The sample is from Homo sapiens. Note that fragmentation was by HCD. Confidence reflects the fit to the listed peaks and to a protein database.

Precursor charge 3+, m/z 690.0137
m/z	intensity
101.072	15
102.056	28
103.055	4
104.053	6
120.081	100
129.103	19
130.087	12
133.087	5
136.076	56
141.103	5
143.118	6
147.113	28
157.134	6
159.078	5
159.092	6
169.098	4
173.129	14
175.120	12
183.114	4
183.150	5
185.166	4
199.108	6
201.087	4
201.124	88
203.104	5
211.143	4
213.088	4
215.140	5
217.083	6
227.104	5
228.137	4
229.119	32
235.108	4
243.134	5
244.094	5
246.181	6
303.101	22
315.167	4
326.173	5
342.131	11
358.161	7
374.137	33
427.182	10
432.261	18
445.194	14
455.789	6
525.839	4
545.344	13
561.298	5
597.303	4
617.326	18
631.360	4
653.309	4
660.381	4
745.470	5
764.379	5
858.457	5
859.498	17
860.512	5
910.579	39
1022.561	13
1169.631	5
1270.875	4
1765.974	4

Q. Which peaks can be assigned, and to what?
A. {"102.056": "imm E", "120.081": "imm F", "129.103": "y1-H2O", "130.087": "y1-NH3", "136.076": "imm Y", "147.113": "y1", "159.092": "imm W", "199.108": "internal-PE-CO", "201.124": "a2", "213.088": "internal-DP", "215.140": "internal-LE-CO", "217.083": "internal-ES", "227.104": "internal-PE", "229.119": "b2", "243.134": "internal-LE", "246.181": "y2", "315.167": "internal-NSL", "326.173": "internal-IDP", "342.131": "internal-DPE", "358.161": "b3", "427.182": "b4-H2O", "432.261": "y3", "445.194": "b4", "545.344": "y4", "859.498": "y7", "1022.561": "y8", "1169.631": "y9"}

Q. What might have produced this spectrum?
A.
1. DLESIDPEFYNSLIWVK (99%)

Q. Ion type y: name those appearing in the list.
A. y1, y2, y3, y4, y7, y8 and y9.